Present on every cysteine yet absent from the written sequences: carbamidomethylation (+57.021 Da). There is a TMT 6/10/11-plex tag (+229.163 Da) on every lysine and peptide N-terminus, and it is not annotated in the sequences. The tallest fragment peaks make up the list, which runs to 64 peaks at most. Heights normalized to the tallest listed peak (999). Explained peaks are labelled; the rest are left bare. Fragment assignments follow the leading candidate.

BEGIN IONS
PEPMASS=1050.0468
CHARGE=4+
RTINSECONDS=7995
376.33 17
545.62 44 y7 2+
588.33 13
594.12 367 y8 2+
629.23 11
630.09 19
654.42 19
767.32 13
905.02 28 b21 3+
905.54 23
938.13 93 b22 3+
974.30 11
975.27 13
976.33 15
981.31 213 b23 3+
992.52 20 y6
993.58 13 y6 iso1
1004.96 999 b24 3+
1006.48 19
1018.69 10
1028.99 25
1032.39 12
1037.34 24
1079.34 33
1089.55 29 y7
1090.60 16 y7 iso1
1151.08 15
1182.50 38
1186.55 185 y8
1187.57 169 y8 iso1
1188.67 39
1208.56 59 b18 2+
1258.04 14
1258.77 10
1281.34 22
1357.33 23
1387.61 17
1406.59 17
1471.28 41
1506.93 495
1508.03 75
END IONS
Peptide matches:
1. RISVDDALQHPYINVWYDPAEVEAPPPQIYDK (prob. 90%)
PTMs: only the fixed ones | Chemical formula: C188[13C]8H292N44[15N]2O56 | Theoretical neutral mass: 4196.1624 Da | Precursor error: -1.0 ppm | Backbone bonds with an ion: 7 of 31 | Neutral mass: 4196.158 Da

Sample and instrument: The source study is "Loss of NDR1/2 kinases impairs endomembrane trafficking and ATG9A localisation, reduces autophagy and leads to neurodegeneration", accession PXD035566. Sample species: Mus musculus. Experimental condition: strain: C57BL/6J background; material: hippocampus; time: postnatal day 20; extract: total proteome (phospho-enrichment flow-through), high-pH reversed-phase fraction; tmt mix: 5 control and 5 Ndr1/2 double knockout hippocampi; fraction: high-pH fraction 4. Protease: trypsin. Precursors were fragmented using CID; instrument: Orbitrap Eclipse. Fragment tolerance: 0.5 m/z.